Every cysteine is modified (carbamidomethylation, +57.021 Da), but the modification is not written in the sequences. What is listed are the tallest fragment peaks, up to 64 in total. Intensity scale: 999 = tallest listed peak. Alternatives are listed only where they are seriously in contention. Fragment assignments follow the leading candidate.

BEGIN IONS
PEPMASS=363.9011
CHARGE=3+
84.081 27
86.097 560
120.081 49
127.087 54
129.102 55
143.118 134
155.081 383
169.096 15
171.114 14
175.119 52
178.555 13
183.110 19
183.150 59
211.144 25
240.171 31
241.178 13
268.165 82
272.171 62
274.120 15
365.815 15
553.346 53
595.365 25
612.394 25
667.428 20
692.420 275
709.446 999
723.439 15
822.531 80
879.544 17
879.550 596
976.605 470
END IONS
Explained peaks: 175.119 y1 | 272.171 y2 | 612.394 y5 | 709.446 y6 | 822.531 y7 | 879.550 y8 | 976.605 y9 | 211.144 b2 | 268.165 b3 | 595.365 y5-NH3 | 692.420 y6-NH3 | 183.150 a2 | 240.171 a3 | 127.087 int. PG-CO | 143.118 int. GI-CO | 155.081 int. PG | 169.096 int. PA | 171.114 int. GI | 86.097 L/I immonium
Best match: LPGIPALRPR
Assignment confidence: 99%
Bond coverage: 7 of 9; Protein match: 60S ribosomal protein L34-B (BJF96_g1896, A0A2J8EGU0); Taxon: Verticillium dahliae; Precursor neutral mass: 1088.681 Da; Stretches of unproven order: A6-R8

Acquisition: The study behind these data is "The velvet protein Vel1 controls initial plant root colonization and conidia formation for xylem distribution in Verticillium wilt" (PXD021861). Taxonomy: Verticillium dahliae JR2. Experimental condition: strain: JR2; material: mycelium; medium: potato dextrose medium; time: 72 h growth; extract: GFP-Trap affinity pull-down. The peptides result from digestion with trypsin. Spectrometer: Q Exactive HF. Multiply charged fragments may be listed at their singly charged m/z, since the data were charge-deconvoluted.